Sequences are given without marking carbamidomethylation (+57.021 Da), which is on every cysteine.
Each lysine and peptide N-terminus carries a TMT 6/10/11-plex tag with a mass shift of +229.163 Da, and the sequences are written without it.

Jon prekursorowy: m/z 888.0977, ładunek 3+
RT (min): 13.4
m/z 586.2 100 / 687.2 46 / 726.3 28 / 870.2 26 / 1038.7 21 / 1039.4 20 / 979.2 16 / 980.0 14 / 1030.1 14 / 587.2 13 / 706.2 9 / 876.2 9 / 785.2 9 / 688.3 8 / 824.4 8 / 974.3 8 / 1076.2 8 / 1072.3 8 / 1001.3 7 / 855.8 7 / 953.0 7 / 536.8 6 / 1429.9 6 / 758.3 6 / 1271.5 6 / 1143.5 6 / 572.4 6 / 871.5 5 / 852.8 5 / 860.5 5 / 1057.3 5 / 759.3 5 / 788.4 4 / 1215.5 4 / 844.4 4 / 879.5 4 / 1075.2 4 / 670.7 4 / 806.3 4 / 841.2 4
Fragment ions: 586.2 is y6, 587.2 is y6 iso1, 687.2 is y7, 688.3 is y7 iso1, 706.2 is b13-H2O²⁺, 758.3 is y8, 785.2 is b15-H2O²⁺, 953.0 is b18²⁺, 974.3 is y10, 1001.3 is b8, 1030.1 is b20-H2O²⁺, 1038.7 is b20²⁺, 1057.3 is y11-H2O, 1072.3 is b9, 1143.5 is b10, 1215.5 is y13-H2O, 1271.5 is b11
Leading candidate: APEQSSTAAAQSASATDTATPGAADR [fairly high]
Modified residues: only the fixed ones
Elemental formula: C104[13C]4H177N32[15N]O45
Calculated mass: 2661.2681 Da
Mass error: +1.2 ppm
Intensity explained: 58%
Cleavages seen: 8 of 25
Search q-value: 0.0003
From protein: Isoform 3 of CaM kinase-like vesicle-associated protein (CAMKV, Q8NCB2-3)
Position in protein: 328-353
Organism: Homo sapiens
Measured neutral mass: 2661.271 Da

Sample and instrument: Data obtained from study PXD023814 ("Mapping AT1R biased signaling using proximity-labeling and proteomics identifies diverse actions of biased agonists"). Taxon: Homo sapiens. Protease: trypsin. Frag. method: CID. Low-resolution MS/MS; allow 0.5 m/z on fragment masses.